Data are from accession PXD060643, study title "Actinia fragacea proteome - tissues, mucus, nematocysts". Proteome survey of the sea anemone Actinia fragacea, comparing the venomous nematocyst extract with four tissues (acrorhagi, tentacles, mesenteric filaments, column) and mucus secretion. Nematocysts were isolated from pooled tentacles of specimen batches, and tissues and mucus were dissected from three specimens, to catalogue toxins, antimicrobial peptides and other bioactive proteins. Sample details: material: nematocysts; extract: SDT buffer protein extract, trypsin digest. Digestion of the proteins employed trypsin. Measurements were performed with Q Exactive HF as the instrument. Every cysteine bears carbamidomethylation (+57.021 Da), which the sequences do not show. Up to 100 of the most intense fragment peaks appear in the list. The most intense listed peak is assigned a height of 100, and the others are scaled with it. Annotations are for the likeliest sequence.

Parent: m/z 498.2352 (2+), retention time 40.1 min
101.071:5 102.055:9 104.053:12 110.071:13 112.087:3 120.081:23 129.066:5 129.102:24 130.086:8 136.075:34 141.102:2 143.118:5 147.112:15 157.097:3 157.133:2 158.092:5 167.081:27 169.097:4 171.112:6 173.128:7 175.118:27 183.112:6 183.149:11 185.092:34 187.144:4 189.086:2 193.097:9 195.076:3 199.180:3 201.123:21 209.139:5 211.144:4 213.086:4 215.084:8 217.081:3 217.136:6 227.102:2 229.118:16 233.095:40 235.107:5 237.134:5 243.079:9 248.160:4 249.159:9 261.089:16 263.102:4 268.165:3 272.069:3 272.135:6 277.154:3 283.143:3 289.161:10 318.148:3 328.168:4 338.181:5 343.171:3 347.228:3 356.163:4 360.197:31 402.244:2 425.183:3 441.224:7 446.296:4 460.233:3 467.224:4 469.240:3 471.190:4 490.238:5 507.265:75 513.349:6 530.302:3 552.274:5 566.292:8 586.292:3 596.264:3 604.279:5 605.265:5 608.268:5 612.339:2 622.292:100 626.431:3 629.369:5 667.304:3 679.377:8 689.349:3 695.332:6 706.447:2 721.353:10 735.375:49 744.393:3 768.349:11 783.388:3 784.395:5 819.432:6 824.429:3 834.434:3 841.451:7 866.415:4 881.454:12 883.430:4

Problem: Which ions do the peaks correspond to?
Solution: 175.118 (y1 +R), 289.161 (y2 +N), 360.197 (y3 +A), 507.265 (y4 +F), 622.292 (y5 +D), 735.375 (y6 +I), 866.415 (y7 +M), 261.089 (b2 +EM), 158.092 (y1-NH3), 272.135 (y2-NH3), 343.171 (y3-NH3), 490.238 (y4-NH3), 604.279 (y5-H2O), 605.265 (y5-NH3), 243.079 (b2-H2O), 356.163 (b3-H2O), 471.190 (b4-H2O), 102.055 (a1), 233.095 (a2), 201.123 (int. ID-CO), 229.118 (int. ID), 235.107 (int. DF-CO), 263.102 (int. DF), 104.053 (M immonium), 112.087 (R-NH3 immonium), 120.081 (F immonium)

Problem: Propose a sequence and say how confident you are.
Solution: EMIDFANR (high)